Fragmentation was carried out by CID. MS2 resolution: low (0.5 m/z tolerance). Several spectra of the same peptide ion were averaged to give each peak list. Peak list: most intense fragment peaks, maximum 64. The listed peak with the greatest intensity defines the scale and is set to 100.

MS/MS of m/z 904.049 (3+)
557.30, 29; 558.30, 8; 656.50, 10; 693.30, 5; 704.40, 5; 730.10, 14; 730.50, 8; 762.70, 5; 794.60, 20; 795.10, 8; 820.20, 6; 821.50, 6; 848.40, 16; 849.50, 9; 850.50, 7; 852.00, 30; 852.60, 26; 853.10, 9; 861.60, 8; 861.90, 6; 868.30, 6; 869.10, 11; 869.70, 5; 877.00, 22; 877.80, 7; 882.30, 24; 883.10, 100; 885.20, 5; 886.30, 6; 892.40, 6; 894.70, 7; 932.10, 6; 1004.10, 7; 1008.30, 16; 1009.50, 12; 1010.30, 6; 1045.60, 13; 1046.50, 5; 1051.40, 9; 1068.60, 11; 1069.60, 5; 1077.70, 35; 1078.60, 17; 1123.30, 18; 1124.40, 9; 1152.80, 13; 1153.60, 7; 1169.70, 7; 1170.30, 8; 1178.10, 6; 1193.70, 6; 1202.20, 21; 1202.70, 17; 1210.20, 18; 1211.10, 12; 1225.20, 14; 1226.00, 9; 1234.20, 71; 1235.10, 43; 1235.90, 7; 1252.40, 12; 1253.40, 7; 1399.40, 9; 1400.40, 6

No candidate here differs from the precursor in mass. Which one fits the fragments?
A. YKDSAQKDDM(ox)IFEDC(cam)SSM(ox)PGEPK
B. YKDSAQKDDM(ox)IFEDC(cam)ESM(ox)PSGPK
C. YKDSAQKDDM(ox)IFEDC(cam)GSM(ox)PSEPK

Answer C: YKDSAQKDDM(ox)IFEDC(cam)GSM(ox)PSEPK.

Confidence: confident, 99%
Peak annotations: 557.30 -> y5+ | 558.30 -> y5+ isotope | 656.50 -> b11++ | 693.30 -> b6+ | 704.40 -> y6+ | 730.10 -> b12++ | 794.60 -> b13++ | 848.40 -> y8+ | 849.50 -> y8+ isotope | 852.00 -> b14++ | 932.10 -> b15++ | 1004.10 -> b17++ | 1008.30 -> y9+ | 1051.40 -> b9+ | 1068.60 -> b18-H2O++ | 1077.70 -> b18++ | 1123.30 -> y10+ | 1124.40 -> y10+ isotope | 1152.80 -> y20++ | 1169.70 -> b20++ | 1210.20 -> y21++ | 1225.20 -> b21-H2O++ | 1234.20 -> b21++ | 1252.40 -> y11+ | 1253.40 -> y11+ isotope | 1399.40 -> y12+ | 1400.40 -> y12+ isotope